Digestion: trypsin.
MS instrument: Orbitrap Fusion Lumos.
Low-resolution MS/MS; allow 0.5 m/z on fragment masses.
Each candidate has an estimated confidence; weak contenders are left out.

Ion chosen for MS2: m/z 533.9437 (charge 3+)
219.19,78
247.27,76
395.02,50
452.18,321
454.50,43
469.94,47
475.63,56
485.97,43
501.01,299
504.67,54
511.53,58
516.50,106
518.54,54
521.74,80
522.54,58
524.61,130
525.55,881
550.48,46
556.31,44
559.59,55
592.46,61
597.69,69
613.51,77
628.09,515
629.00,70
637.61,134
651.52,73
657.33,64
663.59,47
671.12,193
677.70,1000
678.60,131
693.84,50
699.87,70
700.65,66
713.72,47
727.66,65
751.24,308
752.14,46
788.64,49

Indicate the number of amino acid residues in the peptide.
Its length is 13 residues.

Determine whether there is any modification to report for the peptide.
No, there is none to report.

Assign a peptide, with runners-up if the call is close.
VFVHESIHDEFIK
Posterior probability: 99%

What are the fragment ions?
651.52 = y5+, 628.09 = y10++, 677.70 = y11++, 452.18 = y11+++, 751.24 = y12++, 501.01 = y12+++, 247.27 = b2+, 671.12 = b11++, 219.19 = a2+

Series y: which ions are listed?
y5, y10, y11 and y12.

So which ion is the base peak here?
The peak at m/z 677.70 comes from y11++, that is, the last 11 residues (VHESIHDEFIK), charge 2+.

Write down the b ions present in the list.
b2 and b11.

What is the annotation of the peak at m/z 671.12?
The annotation at m/z 671.12 is b11++, which stands for the first 11 residues (VFVHESIHDEF), charge 2+.